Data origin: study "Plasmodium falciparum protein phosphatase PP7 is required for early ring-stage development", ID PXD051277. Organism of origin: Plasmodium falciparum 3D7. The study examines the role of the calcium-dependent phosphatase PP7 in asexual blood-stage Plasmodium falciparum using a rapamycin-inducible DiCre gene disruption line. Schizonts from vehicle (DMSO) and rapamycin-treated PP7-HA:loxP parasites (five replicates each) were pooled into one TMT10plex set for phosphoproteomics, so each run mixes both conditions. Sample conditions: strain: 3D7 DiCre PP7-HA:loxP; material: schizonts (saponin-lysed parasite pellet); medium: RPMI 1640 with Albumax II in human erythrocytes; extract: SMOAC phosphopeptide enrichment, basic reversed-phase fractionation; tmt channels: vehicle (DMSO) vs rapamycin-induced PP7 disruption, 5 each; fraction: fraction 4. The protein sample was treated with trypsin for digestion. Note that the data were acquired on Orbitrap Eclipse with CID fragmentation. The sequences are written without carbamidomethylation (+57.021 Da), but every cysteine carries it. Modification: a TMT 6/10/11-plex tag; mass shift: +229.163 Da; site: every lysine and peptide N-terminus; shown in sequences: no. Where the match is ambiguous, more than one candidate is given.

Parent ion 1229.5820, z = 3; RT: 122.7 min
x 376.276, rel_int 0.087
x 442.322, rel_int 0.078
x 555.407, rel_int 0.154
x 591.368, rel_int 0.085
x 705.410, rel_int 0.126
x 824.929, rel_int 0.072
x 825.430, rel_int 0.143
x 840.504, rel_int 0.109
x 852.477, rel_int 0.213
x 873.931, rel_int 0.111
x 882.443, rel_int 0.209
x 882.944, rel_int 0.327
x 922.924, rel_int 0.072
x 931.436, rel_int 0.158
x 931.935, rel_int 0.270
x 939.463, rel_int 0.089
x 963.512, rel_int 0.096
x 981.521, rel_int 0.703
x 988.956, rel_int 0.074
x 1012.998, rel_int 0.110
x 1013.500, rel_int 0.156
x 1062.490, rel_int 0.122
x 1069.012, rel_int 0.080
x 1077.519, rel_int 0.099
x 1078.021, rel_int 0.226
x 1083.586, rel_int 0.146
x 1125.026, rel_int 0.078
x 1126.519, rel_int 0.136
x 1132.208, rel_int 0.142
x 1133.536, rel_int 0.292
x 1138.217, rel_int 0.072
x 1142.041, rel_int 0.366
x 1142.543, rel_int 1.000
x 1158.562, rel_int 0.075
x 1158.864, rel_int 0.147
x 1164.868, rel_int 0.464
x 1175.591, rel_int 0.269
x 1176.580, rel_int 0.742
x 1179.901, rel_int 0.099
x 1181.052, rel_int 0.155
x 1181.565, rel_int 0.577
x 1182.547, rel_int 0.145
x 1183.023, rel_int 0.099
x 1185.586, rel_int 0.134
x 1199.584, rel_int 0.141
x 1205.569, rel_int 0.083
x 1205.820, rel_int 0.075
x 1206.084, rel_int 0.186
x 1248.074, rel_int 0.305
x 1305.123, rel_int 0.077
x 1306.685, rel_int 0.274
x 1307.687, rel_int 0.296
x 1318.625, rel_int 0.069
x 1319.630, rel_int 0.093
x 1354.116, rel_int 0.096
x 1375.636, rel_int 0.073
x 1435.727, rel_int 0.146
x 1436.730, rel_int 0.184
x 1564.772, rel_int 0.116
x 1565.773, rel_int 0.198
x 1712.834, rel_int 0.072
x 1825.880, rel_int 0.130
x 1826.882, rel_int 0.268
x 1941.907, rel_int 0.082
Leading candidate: VILSES(ph)NEHSNNLDNFEEIPDEFNNTK
ID confidence: 0.55
Alternatives: VILS(ph)ESNEHSNNLDNFEEIPDEFNNTK (0.45)
These differ only in where the modification sits.
Source protein: Vacuolar protein sorting-associated protein 9, putative (PF3D7_0815800, Q8IAZ5) | Species: Plasmodium falciparum
Fragment annotation, taking the likeliest candidate: y1 376.28, b2 442.32, b3 555.41, y3 591.37, y4 705.41, b13-98^2+ 824.93, b6-98 840.50, y5 852.48, b14-98^2+ 882.44, b14-98^2+ 13C 882.94, b14-17^2+ 922.92, b14^2+ 931.44, b14^2+ 13C 931.94, b15-98^2+ 939.46, y6-18 963.51, y6 981.52, b16-98^2+ 1013.00, b16-98^2+ 13C 1013.50, b17-98^2+ 1077.52, b17-98^2+ 13C 1078.02, b8-98 1083.59, b18-98^2+ 1142.04, y8-18 1175.59, y8-17 1176.58, b8 1181.57, y9 1306.69, b10-98 1307.69, b9 1318.63, b9 13C 1319.63, y10 1435.73, y10 13C 1436.73, y11 1564.77, y11 13C 1565.77, y13 1825.88, y13 13C 1826.88